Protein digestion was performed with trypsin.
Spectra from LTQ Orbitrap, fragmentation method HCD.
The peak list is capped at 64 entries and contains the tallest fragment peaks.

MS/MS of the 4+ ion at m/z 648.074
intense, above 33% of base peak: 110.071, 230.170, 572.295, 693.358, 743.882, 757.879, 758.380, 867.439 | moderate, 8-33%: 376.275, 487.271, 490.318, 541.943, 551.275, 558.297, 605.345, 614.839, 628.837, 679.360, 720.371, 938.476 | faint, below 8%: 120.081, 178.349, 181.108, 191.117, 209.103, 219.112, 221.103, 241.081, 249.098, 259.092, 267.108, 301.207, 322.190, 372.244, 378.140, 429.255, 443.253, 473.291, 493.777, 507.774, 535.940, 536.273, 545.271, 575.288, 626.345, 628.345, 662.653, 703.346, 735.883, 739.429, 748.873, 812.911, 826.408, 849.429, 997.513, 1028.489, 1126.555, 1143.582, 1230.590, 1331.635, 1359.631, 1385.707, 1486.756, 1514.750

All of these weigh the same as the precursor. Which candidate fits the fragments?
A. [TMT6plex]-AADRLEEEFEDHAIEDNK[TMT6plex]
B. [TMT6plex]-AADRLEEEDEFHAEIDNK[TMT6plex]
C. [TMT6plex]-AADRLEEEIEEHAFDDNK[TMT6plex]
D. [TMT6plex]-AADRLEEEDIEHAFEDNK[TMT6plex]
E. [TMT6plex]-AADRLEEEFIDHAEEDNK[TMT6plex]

Answer: C ([TMT6plex]-AADRLEEEIEEHAFDDNK[TMT6plex]).

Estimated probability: 99%
Ion assignments:
mz,ion
758.380,b11++ iso1
757.879,b11++
110.071,immonium H
693.358,b10++
572.295,b8++
230.170,cleaved tag
867.439,y5
490.318,y2
720.371,y4
605.345,y3
628.837,b9++
938.476,y6
376.275,y1
551.275,b12+++
487.271,b3
120.081,immonium F
507.774,b7++
626.345,b4-NH3
267.108,int EH
209.103,int HA
443.253,b6++
191.117,int AF-CO
1143.582,b8
1385.707,b10
1514.750,b11
249.098,int EH-H2O
259.092,int EE
739.429,b5-NH3
322.190,b4++
826.408,b12++
1126.555,b8-NH3
473.291,y2-NH3
1486.756,a11
748.873,b11-H2O++
181.108,int HA-CO
997.513,b7-NH3
301.207,b1
372.244,b2
703.346,y4-NH3
241.081,int EE-H2O
219.112,int AF
849.429,y5-H2O